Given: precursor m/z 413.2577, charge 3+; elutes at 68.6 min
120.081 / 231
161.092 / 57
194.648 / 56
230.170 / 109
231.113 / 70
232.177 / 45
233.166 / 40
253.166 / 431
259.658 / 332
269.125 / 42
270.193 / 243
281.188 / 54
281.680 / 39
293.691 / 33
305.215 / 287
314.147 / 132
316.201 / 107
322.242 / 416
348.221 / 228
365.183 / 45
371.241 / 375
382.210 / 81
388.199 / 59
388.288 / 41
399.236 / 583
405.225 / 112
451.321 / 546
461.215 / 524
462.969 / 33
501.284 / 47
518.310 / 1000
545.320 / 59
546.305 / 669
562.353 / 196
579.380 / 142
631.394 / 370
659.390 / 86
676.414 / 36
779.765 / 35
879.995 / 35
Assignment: IREFIQK(+304.21)
Confidence: 50%
Alternatives: IREFLQK(+304.21), probability 50%
Mass alone cannot separate the I and L versions.
Observed mass: 1236.751 Da
Labelled peaks for the first candidate: 120.08 (immonium F), 253.17 (b2-NH3), 270.19 (b2), 281.68 (y2-NH3 2+), 305.22 (cleaved tag), 371.24 (a3), 382.21 (b3-NH3), 399.24 (b3), 451.32 (y1), 518.31 (a4), 546.31 (b4), 562.35 (y2-NH3), 579.38 (y2), 631.39 (a5), 659.39 (b5)

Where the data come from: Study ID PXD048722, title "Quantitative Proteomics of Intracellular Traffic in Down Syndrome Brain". The biological material was derived from Mus musculus. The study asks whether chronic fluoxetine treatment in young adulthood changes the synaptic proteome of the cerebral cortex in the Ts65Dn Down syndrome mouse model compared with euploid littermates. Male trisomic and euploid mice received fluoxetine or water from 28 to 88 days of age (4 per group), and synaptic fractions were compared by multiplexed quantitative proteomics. Experimental condition: strain: Ts65Dn x B6C3F1 offspring; material: cerebral cortex synaptic fraction; extract: Triton-insoluble synaptic fraction. Proteins were proteolysed with trypsin. Which instrument? Orbitrap Fusion.